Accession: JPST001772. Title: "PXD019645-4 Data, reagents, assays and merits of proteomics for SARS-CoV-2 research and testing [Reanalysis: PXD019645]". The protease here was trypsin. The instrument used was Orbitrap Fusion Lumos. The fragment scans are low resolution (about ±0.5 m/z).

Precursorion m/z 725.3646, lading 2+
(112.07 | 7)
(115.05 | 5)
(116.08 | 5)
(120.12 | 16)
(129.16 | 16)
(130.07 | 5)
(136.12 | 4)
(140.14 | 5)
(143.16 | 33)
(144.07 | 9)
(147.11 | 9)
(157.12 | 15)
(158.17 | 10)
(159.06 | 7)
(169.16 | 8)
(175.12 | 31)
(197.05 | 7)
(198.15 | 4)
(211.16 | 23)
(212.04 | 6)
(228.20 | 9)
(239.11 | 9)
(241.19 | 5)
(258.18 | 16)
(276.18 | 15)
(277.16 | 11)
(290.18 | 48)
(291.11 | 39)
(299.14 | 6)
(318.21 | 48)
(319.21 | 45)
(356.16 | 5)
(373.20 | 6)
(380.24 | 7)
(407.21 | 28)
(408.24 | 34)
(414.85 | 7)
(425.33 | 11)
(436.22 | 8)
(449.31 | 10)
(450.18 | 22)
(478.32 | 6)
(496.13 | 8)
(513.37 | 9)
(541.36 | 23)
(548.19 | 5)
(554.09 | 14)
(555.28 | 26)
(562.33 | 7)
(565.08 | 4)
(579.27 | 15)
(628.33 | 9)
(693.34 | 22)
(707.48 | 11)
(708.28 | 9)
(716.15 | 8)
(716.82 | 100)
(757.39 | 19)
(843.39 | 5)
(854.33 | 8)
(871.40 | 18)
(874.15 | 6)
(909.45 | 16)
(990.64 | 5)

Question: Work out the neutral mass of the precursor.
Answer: Take the m/z, subtract 1.00728, multiply what remains by 2, and you get 1448.715 Da.

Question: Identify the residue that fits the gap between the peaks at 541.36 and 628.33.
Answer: The two peaks differ by 86.97; this matches serine (S), residue mass 87.03.

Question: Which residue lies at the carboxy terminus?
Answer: R, arginine.

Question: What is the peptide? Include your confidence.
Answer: {"RVWVSENFQER": "firm"}

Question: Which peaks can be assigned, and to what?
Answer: 120.12 F immonium | 129.16 a1 | 157.12 y1-H2O | 175.12 y1 | 228.20 a2 | 239.11 b2-NH3 | 425.33 b3-NH3 | 513.37 a4 | 541.36 b4 | 562.33 y4-NH3 | 579.27 y4 | 628.33 b5 | 693.34 y5 | 716.82 prec-H2O++ | 757.39 b6 | 843.39 a7 | 854.33 b7-NH3 | 871.40 b7 | 909.45 y7

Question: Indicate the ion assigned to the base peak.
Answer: The ion prec-H2O++ accounts for m/z 716.82: the whole peptide after loss of water.

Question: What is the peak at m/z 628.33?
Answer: The annotation at m/z 628.33 is b5, which stands for the first 5 residues (RVWVS), charge 1+.

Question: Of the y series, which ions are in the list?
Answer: y1, y4, y5 and y7.